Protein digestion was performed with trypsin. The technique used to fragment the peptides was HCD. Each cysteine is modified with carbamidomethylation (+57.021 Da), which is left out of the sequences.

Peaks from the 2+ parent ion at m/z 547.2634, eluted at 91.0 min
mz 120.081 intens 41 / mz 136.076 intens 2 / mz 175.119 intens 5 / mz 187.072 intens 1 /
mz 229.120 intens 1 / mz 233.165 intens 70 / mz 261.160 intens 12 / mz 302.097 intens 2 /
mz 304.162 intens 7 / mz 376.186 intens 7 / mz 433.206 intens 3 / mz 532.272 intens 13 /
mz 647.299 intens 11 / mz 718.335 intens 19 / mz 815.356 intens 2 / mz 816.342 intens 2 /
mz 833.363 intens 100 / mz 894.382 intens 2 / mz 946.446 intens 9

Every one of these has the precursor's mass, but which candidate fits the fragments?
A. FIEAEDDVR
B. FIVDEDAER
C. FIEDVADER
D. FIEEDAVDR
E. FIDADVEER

E
The matched b and y ions number 4 for A, 5 for B, 5 for C, 4 for D and 10 for E.

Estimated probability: 99%
Ion assignments: 175.119 = y1 +R | 304.162 = y2 +E | 433.206 = y3 +E | 532.272 = y4 +V | 647.299 = y5 +D | 718.335 = y6 +A | 833.363 = y7 +D | 946.446 = y8 +I | 261.160 = b2 +FI | 376.186 = b3 +D | 815.356 = y7-H2O | 816.342 = y7-NH3 | 233.165 = a2 | 187.072 = DA internal | 229.120 = ID internal | 302.097 = DAD internal | 120.081 = imm. F